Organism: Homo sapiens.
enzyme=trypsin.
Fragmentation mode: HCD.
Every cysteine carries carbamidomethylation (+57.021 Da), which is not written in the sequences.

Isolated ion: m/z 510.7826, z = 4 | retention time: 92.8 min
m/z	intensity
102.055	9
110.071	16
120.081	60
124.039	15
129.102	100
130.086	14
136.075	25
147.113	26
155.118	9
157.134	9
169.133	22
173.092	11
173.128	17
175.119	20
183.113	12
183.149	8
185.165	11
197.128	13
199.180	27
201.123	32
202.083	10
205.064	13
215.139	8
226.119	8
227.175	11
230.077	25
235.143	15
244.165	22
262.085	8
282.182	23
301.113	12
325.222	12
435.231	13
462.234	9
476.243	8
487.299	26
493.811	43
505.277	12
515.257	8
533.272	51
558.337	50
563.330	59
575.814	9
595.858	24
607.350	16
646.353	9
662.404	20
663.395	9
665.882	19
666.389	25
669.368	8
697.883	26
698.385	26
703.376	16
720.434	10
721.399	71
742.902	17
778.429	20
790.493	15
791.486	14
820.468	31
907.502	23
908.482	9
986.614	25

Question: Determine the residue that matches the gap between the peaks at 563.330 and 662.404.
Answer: Measured gap 99.074 versus residue mass 99.068: a match to valine (V).

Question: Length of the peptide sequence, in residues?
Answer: The peptide is 18 residues long.

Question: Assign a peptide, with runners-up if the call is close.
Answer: KFGEAIGM(ox)GFPVKVPYRK (high, 99%)

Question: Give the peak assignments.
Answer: 147.11 y1; 563.33 y4; 662.40 y5; 790.49 y6; 986.61 y8; 493.81 y8++; 595.86 y10++; 669.37 y11++; 697.88 y12++; 462.23 b4; 533.27 b5; 646.35 b6; 703.38 b7; 129.10 y1-H2O; 130.09 y1-NH3; 665.88 y12-CH4SO++; 515.26 b5-H2O; 505.28 a5; 262.09 int. GM(ox)G; 325.22 int. PVK; 102.06 imm E; 120.08 imm F; 136.08 imm Y; 666.39 y12-CH4SO++ iso1; 698.39 y12++ iso1

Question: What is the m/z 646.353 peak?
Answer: What appears at m/z 646.353 is b6, namely the first 6 residues (KFGEAI), charge 1+.

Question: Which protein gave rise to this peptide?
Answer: General transcription factor II-I (GTF2I, P78347), residues 879 to 896.

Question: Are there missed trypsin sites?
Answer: The sequence shows 3: after K1, K13 and R17.